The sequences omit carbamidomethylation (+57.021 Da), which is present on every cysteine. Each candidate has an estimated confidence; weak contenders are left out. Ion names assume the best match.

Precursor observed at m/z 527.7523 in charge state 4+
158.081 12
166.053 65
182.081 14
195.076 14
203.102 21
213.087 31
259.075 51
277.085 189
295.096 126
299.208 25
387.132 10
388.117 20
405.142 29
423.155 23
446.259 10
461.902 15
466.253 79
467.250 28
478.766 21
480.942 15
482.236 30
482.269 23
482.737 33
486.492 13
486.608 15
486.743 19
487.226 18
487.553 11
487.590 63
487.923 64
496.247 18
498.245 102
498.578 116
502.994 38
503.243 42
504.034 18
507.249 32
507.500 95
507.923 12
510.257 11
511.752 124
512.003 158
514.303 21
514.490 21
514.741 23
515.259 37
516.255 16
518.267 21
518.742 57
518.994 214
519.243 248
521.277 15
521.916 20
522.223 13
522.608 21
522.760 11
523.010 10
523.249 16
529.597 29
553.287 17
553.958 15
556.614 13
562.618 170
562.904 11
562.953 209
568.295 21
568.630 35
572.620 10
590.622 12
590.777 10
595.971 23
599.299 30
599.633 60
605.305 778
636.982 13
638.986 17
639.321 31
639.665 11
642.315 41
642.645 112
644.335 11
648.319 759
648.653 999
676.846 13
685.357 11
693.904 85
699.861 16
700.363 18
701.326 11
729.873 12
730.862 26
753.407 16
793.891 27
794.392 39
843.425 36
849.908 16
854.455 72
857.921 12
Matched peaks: 166.053: y1+ +M(+15.99); 295.096: y2+ +E; 423.155: y3+ +Q; 522.223: y4+ +V; 793.891: b14++; 529.597: b14+++; 843.425: b15++ +V; 562.618: b15+++; 605.305: b16+++ +Q; 648.319: b17+++ +E; 277.085: y2-H2O+; 405.142: y3-H2O+; 511.752: parent-CH4SO++++; 523.249: parent-H2O++++; 512.003: parent-CH4SO++++ isotope; 562.953: b15+++ isotope; 648.653: b17+++ isotope; 794.392: b14++ isotope
Best hit: KRSPPSWCKTTGAEVQEM(+15.99)
How sure: 0.60

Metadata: The specimen is from Chlamydomonas reinhardtii. Experimental condition: run type: fraction series; strain: UTEX 90; material: whole-cell native extract; treatment: DSSO crosslinking (0.5 mM, 1 hour); extract: size exclusion chromatography fraction of native extract; fraction: SEC fraction 13. Peptides were generated by digestion with chymotrypsin. The fragmentation method was CID, and the measurements were made on Orbitrap Fusion Lumos.